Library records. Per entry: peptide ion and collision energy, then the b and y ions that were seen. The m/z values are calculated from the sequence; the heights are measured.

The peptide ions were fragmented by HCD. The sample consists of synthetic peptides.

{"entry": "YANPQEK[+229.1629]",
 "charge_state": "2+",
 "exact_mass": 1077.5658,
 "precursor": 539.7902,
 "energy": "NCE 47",
 "m_z": [235.1077, 365.7185, 376.2757, 505.3183, 633.3769, 730.4297],
 "rel": [39, 17, 83, 100, 56, 45],
 "label": ["b2", "y4 2+", "y1", "y2", "y3", "y4"]}

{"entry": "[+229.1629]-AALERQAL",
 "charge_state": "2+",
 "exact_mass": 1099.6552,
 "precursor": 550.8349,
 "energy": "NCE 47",
 "m_z": [132.1019, 203.1390, 301.2073, 331.1976, 372.2444, 385.7397, 449.7690, 485.3285, 487.2987, 614.3711, 616.3413, 729.4254, 770.4722, 800.4625],
 "rel": [22, 7, 45, 4, 100, 23, 3, 88, 22, 56, 11, 5, 9, 7],
 "label": ["y1", "y2", "b1", "y3", "b2", "b5 2+", "b6 2+", "b3", "y4", "b4", "y5", "y6", "b5", "y7"]}

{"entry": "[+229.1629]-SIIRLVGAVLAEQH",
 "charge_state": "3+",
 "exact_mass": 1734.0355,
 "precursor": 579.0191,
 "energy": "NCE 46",
 "m_z": [156.0768, 284.1353, 317.2022, 350.2394, 406.7814, 430.2863, 456.3156, 484.2150, 484.8264, 520.3449, 543.3704, 569.8791, 626.4211, 661.9397, 699.4715, 726.4610, 968.6454, 1039.6825, 1138.7510, 1251.8350],
 "rel": [100, 1, 7, 7, 1, 13, 2, 1, 8, 36, 6, 47, 29, 12, 1, 3, 2, 6, 7, 2],
 "label": ["y1", "y2", "b1", "b4 2+", "b5 2+", "b2", "b6 2+", "y4", "b7 2+", "b8 2+", "b3", "b9 2+", "b10 2+", "b11 2+", "b4", "b12 2+", "b7", "b8", "b9", "b10"]}

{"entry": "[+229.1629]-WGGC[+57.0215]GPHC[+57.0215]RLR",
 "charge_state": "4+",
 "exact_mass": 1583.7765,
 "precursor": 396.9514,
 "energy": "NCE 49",
 "m_z": [175.1190, 222.6557, 247.8027, 288.2030, 299.1608, 302.6710, 371.2005, 416.2495, 419.7269, 444.3041, 448.2376, 473.2710, 528.2529, 530.2924, 604.3348, 690.3231, 741.3937],
 "rel": [95, 2, 3, 29, 1, 15, 31, 59, 14, 2, 27, 100, 2, 44, 6, 3, 2],
 "label": ["y1", "y3 2+", "y5 3+", "y2", "y7 3+", "y4 2+", "y5 2+", "b1", "y6 2+", "y3", "y7 2+", "b2", "y8 2+", "b3", "y4", "b4", "y5"]}

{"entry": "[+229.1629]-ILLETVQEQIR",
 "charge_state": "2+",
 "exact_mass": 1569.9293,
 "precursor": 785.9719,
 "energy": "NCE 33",
 "m_z": [175.1190, 288.2030, 343.2543, 416.2616, 456.3383, 545.3042, 569.4224, 673.3628, 698.4650, 772.4312, 799.5127, 873.4789, 898.5811, 1002.5214, 1026.6396, 1115.6055, 1155.6823, 1228.6896, 1283.7408, 1396.8250],
 "rel": [54, 7, 100, 24, 58, 6, 31, 10, 35, 10, 24, 29, 21, 28, 11, 29, 13, 54, 8, 5],
 "label": ["y1", "y2", "b1", "y3", "b2", "y4", "b3", "y5", "b4", "y6", "b5", "y7", "b6", "y8", "b7", "y9", "b8", "y10", "b9", "b10"]}

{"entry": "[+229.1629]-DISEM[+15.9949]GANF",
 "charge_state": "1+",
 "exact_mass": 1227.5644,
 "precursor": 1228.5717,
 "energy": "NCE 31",
 "m_z": [280.1292, 345.1971, 458.2812, 545.3132, 555.2231, 674.3558, 821.3912, 878.4127, 949.4498, 1063.4928],
 "rel": [2, 59, 51, 48, 1, 100, 19, 16, 20, 19],
 "label": ["y2", "b1", "b2", "b3", "y5", "b4", "b5", "b6", "b7", "b8"]}

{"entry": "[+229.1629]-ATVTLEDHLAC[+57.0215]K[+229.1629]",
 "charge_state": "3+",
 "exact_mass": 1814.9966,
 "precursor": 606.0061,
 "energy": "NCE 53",
 "m_z": [301.2073, 304.1754, 376.2757, 402.2550, 501.3234, 536.3064, 602.3711, 607.3435, 715.4551, 720.4276, 844.4977, 959.5247],
 "rel": [63, 5, 30, 100, 56, 22, 54, 22, 9, 6, 6, 11],
 "label": ["b1", "y3 2+", "y1", "b2", "b3", "y2", "b4", "y3", "b5", "y4", "b6", "b7"]}

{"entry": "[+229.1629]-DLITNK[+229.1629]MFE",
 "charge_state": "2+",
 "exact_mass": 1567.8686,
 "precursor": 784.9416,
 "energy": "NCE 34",
 "m_z": [345.1971, 458.2812, 571.3653, 572.3605, 637.8808, 672.4130, 711.4150, 783.4272, 786.4559, 897.4702, 998.5178, 1111.6019, 1224.6859],
 "rel": [100, 55, 42, 54, 62, 12, 43, 14, 11, 17, 40, 16, 22],
 "label": ["b1", "b2", "b3", "b6 2+", "b7 2+", "b4", "b8 2+", "y4", "b5", "y5", "y6", "y7", "y8"]}

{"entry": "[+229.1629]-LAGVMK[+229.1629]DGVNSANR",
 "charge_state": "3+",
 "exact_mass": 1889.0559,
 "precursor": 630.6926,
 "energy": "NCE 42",
 "m_z": [175.1190, 289.1619, 343.2543, 360.1990, 414.2914, 447.2310, 471.3128, 529.8434, 561.2739, 570.3813, 587.3569, 595.3279, 615.8677, 660.3423, 660.8482, 665.4019, 710.3824, 717.3638, 722.4233, 738.8931, 765.9393, 774.4117, 801.4579, 832.3907, 858.4794, 1189.6487, 1320.6892],
 "rel": [77, 9, 64, 11, 33, 13, 45, 10, 10, 35, 35, 4, 32, 4, 6, 12, 3, 100, 15, 6, 7, 13, 1, 10, 7, 3, 3],
 "label": ["y1", "y2", "b1", "y3", "b2", "y4", "b3", "b6 2+", "y5", "b4", "b7 2+", "y9 2+", "b8 2+", "y6", "y10 2+", "b9 2+", "y11 2+", "y7", "b10 2+", "y12 2+", "b11 2+", "y13 2+", "b12 2+", "y8", "b13 2+", "y9", "y10"]}